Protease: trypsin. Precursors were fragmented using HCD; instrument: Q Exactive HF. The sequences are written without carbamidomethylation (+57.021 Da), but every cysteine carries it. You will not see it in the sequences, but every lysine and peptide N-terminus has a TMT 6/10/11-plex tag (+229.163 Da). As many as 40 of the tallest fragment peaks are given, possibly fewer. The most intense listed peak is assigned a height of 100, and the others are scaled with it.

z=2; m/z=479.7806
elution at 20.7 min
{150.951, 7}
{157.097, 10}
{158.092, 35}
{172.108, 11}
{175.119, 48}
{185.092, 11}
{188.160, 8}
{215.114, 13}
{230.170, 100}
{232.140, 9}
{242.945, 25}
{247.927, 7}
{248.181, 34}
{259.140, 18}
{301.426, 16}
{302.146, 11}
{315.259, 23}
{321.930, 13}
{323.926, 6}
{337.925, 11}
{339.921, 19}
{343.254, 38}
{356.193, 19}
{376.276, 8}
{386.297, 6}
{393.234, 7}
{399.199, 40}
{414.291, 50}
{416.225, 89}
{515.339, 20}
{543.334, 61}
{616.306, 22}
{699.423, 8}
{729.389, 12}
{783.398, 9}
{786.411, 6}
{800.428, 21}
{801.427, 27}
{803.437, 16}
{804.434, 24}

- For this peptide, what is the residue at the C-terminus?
  Residue: arginine (R).

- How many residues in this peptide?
  Number of residues: 7.

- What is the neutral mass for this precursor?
  Multiplying (m/z − 1.00728) by 2 gives a neutral mass of 957.547 Da.

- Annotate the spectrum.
  y1+ +R	175.119
y2+ +G	232.140
y4+ +PS	416.225
y6+ +AE	616.306
b1+ +L	343.254
b2+ +A	414.291
b3+ +E	543.334
y1-NH3+	158.092
y2-NH3+	215.114
y3-NH3+	302.146
y4-NH3+	399.199
a1+	315.259
a2+	386.297
a3+	515.339
internal-PS-CO	157.097
internal-PS	185.092
cleaved tag	230.170

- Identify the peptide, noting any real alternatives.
  LAEPSGR - 98%

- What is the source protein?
  Dapper homolog 3 (Dact3, Q0PHV7), residues 389 to 395.

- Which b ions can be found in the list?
  b1, b2 and b3.